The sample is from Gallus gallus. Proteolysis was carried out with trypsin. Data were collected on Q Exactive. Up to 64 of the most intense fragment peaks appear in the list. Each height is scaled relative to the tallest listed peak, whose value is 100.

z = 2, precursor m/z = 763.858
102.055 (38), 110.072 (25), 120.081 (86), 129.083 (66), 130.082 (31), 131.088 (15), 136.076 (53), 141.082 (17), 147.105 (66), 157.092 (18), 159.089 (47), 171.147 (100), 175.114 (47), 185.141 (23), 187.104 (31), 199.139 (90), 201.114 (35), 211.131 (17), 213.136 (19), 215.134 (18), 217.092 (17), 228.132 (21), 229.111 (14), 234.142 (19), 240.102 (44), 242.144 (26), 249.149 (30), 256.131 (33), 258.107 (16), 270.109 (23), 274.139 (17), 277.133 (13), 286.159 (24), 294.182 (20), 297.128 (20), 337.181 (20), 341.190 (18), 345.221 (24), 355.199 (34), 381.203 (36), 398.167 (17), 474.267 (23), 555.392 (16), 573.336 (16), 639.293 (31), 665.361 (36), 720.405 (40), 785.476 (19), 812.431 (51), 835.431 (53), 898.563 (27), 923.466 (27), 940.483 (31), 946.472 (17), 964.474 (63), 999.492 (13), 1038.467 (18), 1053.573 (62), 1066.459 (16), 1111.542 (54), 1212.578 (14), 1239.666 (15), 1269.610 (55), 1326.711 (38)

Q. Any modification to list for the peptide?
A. None.

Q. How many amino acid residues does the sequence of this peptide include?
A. 13 residues long.

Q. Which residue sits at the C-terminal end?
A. R, that is, arginine.

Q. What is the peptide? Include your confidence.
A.
- EQGTFEDFVEGLR | 99%

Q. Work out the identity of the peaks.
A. a1 102.06 | F immonium 120.08 | b2 258.11 | y3 345.22 | b4-H2O 398.17 | y4 474.27 | y5 573.34 | y6 720.41 | y7 835.43 | y8-H2O 946.47 | y8 964.47 | y9 1111.54 | y10 1212.58 | y11 1269.61

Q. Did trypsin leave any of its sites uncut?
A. Zero missed sites.

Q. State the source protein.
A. Myosin light chain, embryonic (P09540), residues 116 to 128; number of other genes with the same peptide: 1.

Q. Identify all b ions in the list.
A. b2.